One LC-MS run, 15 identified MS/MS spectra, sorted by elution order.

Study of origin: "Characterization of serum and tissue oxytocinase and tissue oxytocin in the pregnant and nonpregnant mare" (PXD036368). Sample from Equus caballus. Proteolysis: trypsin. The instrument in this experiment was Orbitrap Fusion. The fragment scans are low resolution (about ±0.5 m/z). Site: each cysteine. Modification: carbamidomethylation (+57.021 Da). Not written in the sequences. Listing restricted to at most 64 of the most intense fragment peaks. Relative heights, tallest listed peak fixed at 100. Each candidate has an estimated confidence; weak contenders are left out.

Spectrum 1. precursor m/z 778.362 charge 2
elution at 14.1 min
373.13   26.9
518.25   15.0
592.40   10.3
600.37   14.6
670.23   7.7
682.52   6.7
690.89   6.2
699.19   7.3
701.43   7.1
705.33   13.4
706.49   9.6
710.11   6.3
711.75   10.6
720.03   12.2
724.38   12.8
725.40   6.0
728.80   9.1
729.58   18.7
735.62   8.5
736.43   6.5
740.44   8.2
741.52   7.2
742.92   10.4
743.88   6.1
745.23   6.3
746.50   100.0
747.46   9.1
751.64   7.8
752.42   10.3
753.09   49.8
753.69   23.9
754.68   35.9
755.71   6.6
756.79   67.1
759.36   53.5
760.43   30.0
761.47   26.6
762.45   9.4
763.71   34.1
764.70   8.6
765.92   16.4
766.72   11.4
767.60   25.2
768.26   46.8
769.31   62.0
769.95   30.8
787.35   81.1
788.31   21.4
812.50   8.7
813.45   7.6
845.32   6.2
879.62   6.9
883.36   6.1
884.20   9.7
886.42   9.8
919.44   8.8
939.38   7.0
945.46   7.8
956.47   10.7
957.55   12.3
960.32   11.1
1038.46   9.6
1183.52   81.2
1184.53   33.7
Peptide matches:
#1 M[+15.9949]PGAPEAVPGDGAGASR [very likely]
PTMs: oxidation on M1
Matched intensity: 25%
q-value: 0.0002
Species: Equus caballus
Precursor neutral mass: 1554.709 Da
Order taken from the database: M1-A4, P5-E6, P9-D11, G12-R17
Marked peaks:
mz,ion
518.25,y(6)
787.35,y(9)
886.42,y(10)
957.55,y(11)
1183.52,y(13)
592.40,y(13)^2
373.13,b(4)
670.23,b(7)
1038.46,b(11)
939.38,y(11)-H2O
788.31,y(9)+i
1184.53,y(13)+i

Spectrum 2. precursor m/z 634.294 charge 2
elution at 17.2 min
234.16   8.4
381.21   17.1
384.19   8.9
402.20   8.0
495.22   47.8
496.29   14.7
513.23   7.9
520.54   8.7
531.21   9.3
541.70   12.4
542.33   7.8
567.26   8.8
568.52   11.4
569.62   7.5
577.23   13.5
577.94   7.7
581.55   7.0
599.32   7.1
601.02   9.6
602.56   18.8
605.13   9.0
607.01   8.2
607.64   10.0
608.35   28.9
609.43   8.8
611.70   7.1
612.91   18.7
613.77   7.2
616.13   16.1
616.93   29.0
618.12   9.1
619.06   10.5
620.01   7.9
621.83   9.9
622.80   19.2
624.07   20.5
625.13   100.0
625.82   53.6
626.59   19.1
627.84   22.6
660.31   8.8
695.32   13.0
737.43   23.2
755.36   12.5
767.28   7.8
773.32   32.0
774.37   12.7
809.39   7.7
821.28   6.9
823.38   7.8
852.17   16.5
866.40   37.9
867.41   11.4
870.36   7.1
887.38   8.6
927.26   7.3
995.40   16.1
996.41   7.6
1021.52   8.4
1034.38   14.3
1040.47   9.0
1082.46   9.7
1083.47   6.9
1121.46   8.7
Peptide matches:
#1 GGASEEEINFSK [near certain]
PTMs: none
Matched intensity: 52%
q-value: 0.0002
Species: Equus caballus
Precursor neutral mass: 1266.573 Da
Order taken from the database: none
Marked peaks:
mz,ion
234.16,y(2)
381.21,y(3)
495.22,y(4)
608.35,y(5)
737.43,y(6)
866.40,y(7)
995.40,y(8)
1082.46,y(9)
541.70,y(9)^2
577.23,y(10)^2
402.20,b(5)
531.21,b(6)
660.31,b(7)
773.32,b(8)
887.38,b(9)
1034.38,b(10)
1121.46,b(11)
384.19,b(5)-H2O
513.23,b(6)-H2O
755.36,b(8)-H2O
870.36,b(9)-NH3
625.13,prec-H2O^2
496.29,y(4)+i
609.43,y(5)+i
774.37,b(8)+i
867.41,y(7)+i
996.41,y(8)+i
1083.47,y(9)+i

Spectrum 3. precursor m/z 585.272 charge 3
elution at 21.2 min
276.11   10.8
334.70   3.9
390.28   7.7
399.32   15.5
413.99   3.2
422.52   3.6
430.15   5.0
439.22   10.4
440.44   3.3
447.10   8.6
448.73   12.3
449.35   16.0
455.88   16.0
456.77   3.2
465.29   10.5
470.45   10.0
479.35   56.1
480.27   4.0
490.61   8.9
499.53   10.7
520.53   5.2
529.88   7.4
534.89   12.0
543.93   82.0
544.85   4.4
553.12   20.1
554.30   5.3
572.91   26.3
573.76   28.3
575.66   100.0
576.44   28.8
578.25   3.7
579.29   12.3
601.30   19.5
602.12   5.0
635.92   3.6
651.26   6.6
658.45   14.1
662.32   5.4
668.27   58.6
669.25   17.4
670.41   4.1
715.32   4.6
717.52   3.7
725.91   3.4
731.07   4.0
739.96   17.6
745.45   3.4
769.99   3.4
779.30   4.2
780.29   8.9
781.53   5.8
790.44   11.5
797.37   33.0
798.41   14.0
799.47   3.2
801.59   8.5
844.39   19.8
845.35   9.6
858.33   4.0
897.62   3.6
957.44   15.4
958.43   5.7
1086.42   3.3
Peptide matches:
#1 VVHSYEELEDNYTR [near certain]
PTMs: none
Matched intensity: 70%
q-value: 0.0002
Species: Equus caballus
Precursor neutral mass: 1752.794 Da
Order taken from the database: V1-E6
Marked peaks:
mz,ion
276.11,y(2)
439.22,y(3)
553.12,y(4)
668.27,y(5)
334.70,y(5)^2
797.37,y(6)
399.32,y(6)^2
455.88,y(7)^2
715.32,b(6)
844.39,b(7)
957.44,b(8)
479.35,b(8)^2
1086.42,b(9)
543.93,b(9)^2
601.30,b(10)^2
658.45,b(11)^2
739.96,b(12)^2
790.44,b(13)^2
651.26,y(5)-NH3
779.30,y(6)-H2O
780.29,y(6)-NH3
575.66,y(9)-H2O^2
470.45,b(8)-H2O^2
534.89,b(9)-H2O^2
579.29,prec-H2O^3
554.30,y(4)+i
669.25,y(5)+i
798.41,y(6)+i
845.35,b(7)+i
958.43,b(8)+i

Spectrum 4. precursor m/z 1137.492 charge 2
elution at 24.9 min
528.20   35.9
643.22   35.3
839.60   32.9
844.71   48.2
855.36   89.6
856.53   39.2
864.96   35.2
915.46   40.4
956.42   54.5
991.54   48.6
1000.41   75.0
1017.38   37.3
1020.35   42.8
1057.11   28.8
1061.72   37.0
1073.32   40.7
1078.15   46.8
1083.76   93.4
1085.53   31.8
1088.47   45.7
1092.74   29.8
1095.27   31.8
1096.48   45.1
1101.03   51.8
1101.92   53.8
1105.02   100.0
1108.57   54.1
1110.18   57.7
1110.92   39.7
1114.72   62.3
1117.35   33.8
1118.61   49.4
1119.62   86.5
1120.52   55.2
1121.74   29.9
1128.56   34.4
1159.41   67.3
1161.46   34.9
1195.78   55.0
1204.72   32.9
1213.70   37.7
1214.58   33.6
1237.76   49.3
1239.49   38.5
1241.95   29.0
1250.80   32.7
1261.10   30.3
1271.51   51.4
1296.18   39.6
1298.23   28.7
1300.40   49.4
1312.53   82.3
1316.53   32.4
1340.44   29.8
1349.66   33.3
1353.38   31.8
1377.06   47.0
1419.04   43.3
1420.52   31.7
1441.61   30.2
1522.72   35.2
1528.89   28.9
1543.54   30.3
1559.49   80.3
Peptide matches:
#1 GEDEDEASEVQETPDHAIFR [near certain]
PTMs: none
Matched intensity: 18%
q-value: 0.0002
Species: Equus caballus
Precursor neutral mass: 2272.969 Da
Order taken from the database: G1-D5, E6-A7, P14-D15, H16-R20
Marked peaks:
mz,ion
643.22,y(5)
855.36,y(7)
956.42,y(8)
1085.53,y(9)
1213.70,y(10)
1312.53,y(11)
1441.61,y(12)
1528.89,y(13)
864.96,y(15)^2
1128.56,prec-H2O^2
856.53,y(7)+i
1214.58,y(10)+i

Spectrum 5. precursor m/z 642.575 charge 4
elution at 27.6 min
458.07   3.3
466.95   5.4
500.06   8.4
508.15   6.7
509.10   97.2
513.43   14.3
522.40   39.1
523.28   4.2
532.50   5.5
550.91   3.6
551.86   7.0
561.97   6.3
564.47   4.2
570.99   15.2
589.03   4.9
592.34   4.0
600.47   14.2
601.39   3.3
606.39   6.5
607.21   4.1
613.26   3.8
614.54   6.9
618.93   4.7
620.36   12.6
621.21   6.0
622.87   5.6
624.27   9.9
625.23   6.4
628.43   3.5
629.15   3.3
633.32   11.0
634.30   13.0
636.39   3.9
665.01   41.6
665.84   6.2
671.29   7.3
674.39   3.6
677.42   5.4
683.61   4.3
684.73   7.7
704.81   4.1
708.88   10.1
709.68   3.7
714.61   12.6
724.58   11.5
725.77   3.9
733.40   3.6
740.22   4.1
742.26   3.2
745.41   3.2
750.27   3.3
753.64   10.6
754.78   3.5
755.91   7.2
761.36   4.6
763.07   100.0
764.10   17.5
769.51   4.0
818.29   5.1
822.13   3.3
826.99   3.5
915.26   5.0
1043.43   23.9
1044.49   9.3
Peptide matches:
#1 VWAHYEEQPVEVTPVLEEKER [very likely]
PTMs: none
Matched intensity: 54%
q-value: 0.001
Species: Equus caballus
Precursor neutral mass: 2566.271 Da
Order taken from the database: V1-E7, V12-R21
Marked peaks:
mz,ion
600.47,y(10)^2
665.01,y(11)^2
714.61,y(12)^2
763.07,y(13)^2
509.10,y(13)^3
915.26,b(7)
1043.43,b(8)
522.40,b(8)^2
570.99,b(9)^2
620.36,b(10)^2
1044.49,b(8)+i

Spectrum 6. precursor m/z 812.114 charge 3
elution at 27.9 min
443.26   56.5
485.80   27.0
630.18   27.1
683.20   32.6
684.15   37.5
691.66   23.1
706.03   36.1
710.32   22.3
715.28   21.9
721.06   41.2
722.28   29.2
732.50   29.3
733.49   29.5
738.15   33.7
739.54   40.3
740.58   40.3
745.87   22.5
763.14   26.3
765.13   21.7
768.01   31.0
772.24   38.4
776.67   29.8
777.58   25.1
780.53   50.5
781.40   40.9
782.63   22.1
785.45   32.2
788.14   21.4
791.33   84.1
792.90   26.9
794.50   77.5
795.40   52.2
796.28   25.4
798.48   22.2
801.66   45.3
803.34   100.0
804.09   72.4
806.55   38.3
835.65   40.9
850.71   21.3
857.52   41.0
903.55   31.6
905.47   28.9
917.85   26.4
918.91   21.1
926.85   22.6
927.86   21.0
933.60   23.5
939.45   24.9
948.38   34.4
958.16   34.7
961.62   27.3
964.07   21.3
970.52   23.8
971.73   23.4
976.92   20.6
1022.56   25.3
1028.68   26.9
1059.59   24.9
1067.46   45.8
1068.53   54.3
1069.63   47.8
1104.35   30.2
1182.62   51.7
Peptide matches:
#1 VVVQVREEEPEAVLQEVKPTR [very likely]
PTMs: none
Matched intensity: 13%
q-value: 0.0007
Species: Equus caballus
Precursor neutral mass: 2433.320 Da
Order taken from the database: V1-E8, P10-A12, Q15-E16, V17-R21
Marked peaks:
mz,ion
857.52,y(7)
970.52,y(8)
485.80,y(8)^2
684.15,y(12)^2
939.45,b(8)
1068.53,b(9)
683.20,b(12)^2
917.85,b(16)^2
1022.56,b(18)-H2O^2

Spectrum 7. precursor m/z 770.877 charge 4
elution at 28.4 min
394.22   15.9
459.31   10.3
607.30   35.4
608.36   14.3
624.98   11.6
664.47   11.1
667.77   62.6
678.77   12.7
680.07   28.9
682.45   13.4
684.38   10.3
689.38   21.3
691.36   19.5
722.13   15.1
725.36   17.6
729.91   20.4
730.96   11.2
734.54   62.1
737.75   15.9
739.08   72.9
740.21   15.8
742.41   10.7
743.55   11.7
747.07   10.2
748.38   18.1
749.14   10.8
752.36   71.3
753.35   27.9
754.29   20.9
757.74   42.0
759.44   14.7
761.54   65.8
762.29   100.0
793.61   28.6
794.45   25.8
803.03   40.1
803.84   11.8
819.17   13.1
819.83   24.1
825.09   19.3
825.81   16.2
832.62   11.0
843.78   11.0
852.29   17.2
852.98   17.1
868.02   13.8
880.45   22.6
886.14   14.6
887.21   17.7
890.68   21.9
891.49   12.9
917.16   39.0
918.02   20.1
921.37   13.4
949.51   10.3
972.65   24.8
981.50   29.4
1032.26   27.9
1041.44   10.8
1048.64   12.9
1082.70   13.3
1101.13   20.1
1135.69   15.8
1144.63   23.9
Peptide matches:
#1 DGKPVESGFTTEEVQPQNKESWPVTYK [near certain]
PTMs: none
Matched intensity: 39%
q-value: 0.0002
Species: Equus caballus
Precursor neutral mass: 3079.479 Da
Order taken from the database: D1-F9, V14-E20, P23-K27
Marked peaks:
mz,ion
607.30,y(5)
880.45,y(7)
917.16,y(15)^2
981.50,y(16)^2
1032.26,y(17)^2
1082.70,y(18)^2
459.31,b(9)^2
624.98,b(12)^2
689.38,b(13)^2
1101.13,b(20)^2
734.54,b(20)^3
1144.63,b(21)^2
394.22,y(3)-NH3
752.36,b(8)-H2O
739.08,b(14)^2 or y(12)^2
803.03,y(13)^2 or b(15)^2
972.65,b(18)^2 or y(16)-H2O^2
608.36,y(5)+i
753.35,b(8)-H2O+i

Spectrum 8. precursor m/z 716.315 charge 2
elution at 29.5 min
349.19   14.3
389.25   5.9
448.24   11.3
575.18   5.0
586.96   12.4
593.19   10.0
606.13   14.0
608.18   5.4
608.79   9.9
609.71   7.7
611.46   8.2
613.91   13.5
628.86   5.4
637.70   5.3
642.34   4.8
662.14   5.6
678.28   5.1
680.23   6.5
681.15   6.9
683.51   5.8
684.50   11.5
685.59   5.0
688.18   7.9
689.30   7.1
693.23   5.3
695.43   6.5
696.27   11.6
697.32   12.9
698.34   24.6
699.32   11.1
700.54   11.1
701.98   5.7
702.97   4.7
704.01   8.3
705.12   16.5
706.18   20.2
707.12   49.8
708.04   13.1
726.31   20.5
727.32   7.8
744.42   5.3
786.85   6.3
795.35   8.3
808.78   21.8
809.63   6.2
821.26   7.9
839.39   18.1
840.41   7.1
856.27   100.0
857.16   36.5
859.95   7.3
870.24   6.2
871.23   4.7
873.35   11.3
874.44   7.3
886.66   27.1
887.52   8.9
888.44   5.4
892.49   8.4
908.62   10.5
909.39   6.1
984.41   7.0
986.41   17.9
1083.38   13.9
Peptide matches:
#1 SGDWM[+15.9949]IDYVSSR [near certain]
PTMs: oxidation on M5
Matched intensity: 30%
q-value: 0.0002
Species: Equus caballus
Precursor neutral mass: 1430.615 Da
Order taken from the database: S1-D3, S10-R12
Marked peaks:
mz,ion
349.19,y(3)
448.24,y(4)
726.31,y(6)
839.39,y(7)
986.41,y(8)
586.96,y(9)^2
593.19,b(5)
706.18,b(6)
821.26,b(7)
984.41,b(8)
1083.38,b(9)
575.18,b(5)-H2O
688.18,b(6)-H2O
678.28,a(6)
707.12,prec-H2O^2
727.32,y(6)+i
840.41,y(7)+i

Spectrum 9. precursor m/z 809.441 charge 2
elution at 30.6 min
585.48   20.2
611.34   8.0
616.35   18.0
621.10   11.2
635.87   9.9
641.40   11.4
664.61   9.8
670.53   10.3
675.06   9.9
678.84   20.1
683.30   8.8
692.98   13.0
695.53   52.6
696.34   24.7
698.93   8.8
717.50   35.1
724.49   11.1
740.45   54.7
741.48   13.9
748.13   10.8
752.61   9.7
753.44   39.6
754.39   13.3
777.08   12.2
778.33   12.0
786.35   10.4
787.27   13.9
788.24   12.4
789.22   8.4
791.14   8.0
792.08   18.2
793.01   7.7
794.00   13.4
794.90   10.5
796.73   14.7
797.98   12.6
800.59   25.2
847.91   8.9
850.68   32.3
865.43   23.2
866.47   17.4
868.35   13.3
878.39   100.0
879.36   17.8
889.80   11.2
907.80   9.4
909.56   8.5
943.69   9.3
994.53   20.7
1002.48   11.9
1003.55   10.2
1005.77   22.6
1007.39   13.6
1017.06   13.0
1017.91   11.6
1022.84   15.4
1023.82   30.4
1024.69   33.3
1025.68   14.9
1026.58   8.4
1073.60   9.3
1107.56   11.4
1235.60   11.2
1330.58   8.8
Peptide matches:
#1 ALYYLQIHAQELR [near certain]
PTMs: none
Matched intensity: 22%
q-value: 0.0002
Species: Equus caballus
Precursor neutral mass: 1616.867 Da
Order taken from the database: A1-L2, Q10-E11, L12-R13
Marked peaks:
mz,ion
616.35,y(5)
753.44,y(6)
866.47,y(7)
994.53,y(8)
1107.56,y(9)
635.87,y(10)^2
717.50,y(11)^2
865.43,b(7)
1002.48,b(8)
1073.60,b(9)
1330.58,b(11)
800.59,prec-H2O^2
754.39,y(6)+i

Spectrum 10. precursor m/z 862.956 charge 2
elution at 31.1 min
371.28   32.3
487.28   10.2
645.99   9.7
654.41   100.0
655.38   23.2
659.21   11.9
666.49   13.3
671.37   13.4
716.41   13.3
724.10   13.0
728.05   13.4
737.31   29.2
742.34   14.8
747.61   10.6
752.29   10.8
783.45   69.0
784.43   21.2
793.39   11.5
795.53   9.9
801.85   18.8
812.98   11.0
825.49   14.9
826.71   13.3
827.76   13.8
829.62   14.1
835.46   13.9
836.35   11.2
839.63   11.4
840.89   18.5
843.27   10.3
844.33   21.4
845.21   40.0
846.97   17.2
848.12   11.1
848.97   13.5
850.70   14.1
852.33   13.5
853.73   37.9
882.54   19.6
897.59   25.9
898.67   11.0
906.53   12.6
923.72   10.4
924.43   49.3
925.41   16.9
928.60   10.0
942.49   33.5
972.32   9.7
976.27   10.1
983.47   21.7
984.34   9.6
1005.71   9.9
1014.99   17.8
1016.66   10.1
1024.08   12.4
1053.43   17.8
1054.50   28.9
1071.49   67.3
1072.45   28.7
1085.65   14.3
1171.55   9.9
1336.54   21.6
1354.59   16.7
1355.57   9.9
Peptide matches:
#1 EAVELEATVEPSVPVR [very likely]
PTMs: none
Matched intensity: 51%
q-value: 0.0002
Species: Equus caballus
Precursor neutral mass: 1723.897 Da
Order taken from the database: E1-E6, P11-V13, P14-R16
Marked peaks:
mz,ion
371.28,y(3)
654.41,y(6)
783.45,y(7)
882.54,y(8)
983.47,y(9)
1054.50,y(10)
671.37,b(6)
742.34,b(7)
942.49,b(9)
1071.49,b(10)
1354.59,b(13)
825.49,b(8)-H2O
924.43,b(9)-H2O
1053.43,b(10)-H2O
853.73,prec-H2O^2
655.38,y(6)+i
784.43,y(7)+i
925.41,b(9)-H2O+i
984.34,y(9)+i
1072.45,b(10)+i
1355.57,b(13)+i

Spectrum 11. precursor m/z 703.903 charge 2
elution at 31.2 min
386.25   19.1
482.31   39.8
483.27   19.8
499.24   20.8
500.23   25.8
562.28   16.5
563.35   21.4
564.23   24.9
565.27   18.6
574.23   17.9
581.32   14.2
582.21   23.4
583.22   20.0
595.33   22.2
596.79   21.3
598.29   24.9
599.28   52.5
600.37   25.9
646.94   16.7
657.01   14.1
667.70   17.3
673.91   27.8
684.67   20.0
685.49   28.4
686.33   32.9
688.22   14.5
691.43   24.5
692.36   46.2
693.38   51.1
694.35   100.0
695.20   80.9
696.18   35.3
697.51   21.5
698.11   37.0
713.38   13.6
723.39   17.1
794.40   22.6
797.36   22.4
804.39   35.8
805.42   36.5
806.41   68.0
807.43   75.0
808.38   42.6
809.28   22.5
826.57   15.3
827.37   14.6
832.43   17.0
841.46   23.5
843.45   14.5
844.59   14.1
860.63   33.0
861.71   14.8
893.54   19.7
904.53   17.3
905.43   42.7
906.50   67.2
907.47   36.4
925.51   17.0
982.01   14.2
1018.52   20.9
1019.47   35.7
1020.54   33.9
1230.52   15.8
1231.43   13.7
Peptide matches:
#1 TLLDAVAQLPTHK [very likely]
PTMs: none
Matched intensity: 9%
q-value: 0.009
Precursor neutral mass: 1405.791 Da
Order taken from the database: T1-L2, L3-A5, P10-K13
Marked peaks:
mz,ion
482.31,y(4)
595.33,y(5)
723.39,y(6)
794.40,y(7)
893.54,y(8)
596.79,y(11)^2
925.51,b(9)

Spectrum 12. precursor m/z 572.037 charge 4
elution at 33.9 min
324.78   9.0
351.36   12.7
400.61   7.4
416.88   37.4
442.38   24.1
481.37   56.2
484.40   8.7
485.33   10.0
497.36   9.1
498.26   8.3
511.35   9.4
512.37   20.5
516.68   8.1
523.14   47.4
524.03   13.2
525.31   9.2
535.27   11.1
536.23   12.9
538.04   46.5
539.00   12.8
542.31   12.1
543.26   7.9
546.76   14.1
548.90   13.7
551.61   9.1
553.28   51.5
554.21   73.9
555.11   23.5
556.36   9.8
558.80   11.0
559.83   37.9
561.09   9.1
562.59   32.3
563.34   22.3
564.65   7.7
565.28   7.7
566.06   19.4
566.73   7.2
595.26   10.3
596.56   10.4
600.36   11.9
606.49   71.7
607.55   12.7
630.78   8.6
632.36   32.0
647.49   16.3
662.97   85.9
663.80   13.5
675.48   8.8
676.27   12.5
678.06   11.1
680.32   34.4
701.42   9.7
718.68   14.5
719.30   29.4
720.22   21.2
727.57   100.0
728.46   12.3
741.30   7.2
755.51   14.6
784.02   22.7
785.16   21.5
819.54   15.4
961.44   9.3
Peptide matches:
#1 RPCFSALELDEGYVPKEFK [near certain]
PTMs: only the fixed ones
Matched intensity: 41%
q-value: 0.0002
Species: Equus caballus
Precursor neutral mass: 2284.119 Da
Order taken from the database: R1-A6, E11-K19
Marked peaks:
mz,ion
548.90,y(9)^2
606.49,y(10)^2
662.97,y(11)^2
727.57,y(12)^2
784.02,y(13)^2
523.14,y(13)^3
719.30,b(6)
416.88,b(7)^2
961.44,b(8)
481.37,b(8)^2
538.04,b(9)^2
595.26,b(10)^2
324.78,b(5)^2 or y(5)^2
819.54,b(14)^2 or y(14)^2

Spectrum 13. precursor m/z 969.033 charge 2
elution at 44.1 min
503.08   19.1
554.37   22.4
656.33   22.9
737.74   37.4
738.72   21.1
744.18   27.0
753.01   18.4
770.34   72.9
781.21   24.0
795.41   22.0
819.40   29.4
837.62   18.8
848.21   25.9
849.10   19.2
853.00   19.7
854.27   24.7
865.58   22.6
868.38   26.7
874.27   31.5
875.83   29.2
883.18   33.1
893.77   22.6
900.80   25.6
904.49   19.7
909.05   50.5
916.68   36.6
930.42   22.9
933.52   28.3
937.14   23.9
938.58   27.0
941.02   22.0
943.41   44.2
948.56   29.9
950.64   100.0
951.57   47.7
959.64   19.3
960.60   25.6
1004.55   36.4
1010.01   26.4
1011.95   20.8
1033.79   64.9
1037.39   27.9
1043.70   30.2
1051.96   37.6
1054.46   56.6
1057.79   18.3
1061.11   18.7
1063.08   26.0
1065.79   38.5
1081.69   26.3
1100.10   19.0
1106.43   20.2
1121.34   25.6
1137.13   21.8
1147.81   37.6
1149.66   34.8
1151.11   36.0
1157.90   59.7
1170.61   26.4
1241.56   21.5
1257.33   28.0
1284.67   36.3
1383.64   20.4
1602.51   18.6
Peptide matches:
#1 ILDLVVNSISINSAYTSK [very likely]
PTMs: none
Matched intensity: 19%
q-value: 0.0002
Species: Equus caballus
Precursor neutral mass: 1936.051 Da
Order taken from the database: I1-V5, I9-S10, S13-K18
Marked peaks:
mz,ion
656.33,y(6)
770.34,y(7)
883.18,y(8)
1170.61,y(11)
1284.67,y(12)
1383.64,y(13)
554.37,b(5)
854.27,b(8)
1054.46,b(10)
1037.39,b(10)-NH3
1149.66,b(11)-H2O

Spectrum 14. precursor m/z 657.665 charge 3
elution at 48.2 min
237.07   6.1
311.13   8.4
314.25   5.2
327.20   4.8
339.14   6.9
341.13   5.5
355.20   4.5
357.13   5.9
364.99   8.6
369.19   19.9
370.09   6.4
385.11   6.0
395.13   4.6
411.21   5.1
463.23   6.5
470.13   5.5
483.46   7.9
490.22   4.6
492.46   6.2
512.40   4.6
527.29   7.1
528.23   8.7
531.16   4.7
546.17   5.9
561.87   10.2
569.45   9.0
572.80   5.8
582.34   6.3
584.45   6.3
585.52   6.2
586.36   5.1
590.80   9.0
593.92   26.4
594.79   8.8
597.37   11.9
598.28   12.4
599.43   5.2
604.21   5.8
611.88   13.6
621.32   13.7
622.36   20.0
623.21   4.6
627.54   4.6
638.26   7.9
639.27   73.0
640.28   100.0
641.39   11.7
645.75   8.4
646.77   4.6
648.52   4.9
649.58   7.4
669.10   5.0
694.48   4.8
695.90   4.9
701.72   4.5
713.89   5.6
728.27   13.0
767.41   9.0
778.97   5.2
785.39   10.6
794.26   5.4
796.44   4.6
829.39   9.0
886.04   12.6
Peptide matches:
#1 SLLASLAEPDFVM[+15.9949]TDFAK [very likely]
PTMs: oxidation on M13
Matched intensity: 18%
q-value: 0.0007
Species: Equus caballus
Precursor neutral mass: 1969.973 Da
Order taken from the database: S1-L2, S5-E8, P9-V12, M13-K18
Marked peaks:
mz,ion
728.27,y(6)
593.92,y(10)^2
829.39,y(15)^2
886.04,y(16)^2
314.25,b(3)
385.11,b(4)
785.39,b(8)
622.36,b(12)^2
767.41,b(8)-H2O
364.99,y(3) or y(6)^2

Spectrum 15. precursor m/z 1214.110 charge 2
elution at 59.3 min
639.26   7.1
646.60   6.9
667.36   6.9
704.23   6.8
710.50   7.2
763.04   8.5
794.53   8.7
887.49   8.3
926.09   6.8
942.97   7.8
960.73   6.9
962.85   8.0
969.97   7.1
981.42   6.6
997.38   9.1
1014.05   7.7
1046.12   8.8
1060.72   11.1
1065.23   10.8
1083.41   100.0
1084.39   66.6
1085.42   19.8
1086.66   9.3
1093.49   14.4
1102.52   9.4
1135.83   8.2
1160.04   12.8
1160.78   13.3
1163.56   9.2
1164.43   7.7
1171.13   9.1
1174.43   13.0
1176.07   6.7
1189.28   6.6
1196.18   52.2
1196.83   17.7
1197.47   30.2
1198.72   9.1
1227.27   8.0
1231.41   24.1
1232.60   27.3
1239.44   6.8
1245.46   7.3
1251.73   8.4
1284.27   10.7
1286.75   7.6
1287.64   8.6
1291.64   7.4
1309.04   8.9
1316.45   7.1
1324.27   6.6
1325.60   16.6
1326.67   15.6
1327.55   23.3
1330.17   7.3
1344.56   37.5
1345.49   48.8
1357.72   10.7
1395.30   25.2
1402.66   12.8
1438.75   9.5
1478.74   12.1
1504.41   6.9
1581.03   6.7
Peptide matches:
#1 TGVEVLFNELEIPVEEYSFGR [very likely]
PTMs: none
Matched intensity: 38%
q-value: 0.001
Species: Equus caballus
Precursor neutral mass: 2426.205 Da
Order taken from the database: G2-E9, P13-V14, E15-R21
Marked peaks:
mz,ion
887.49,y(7)
1083.41,y(9)
1196.18,y(10)
1325.60,y(11)
1438.75,y(12)
1163.56,y(20)^2
1102.52,b(10)
1231.41,b(11)
1344.56,b(12)
1327.55,b(12)-NH3
1084.39,y(9)+i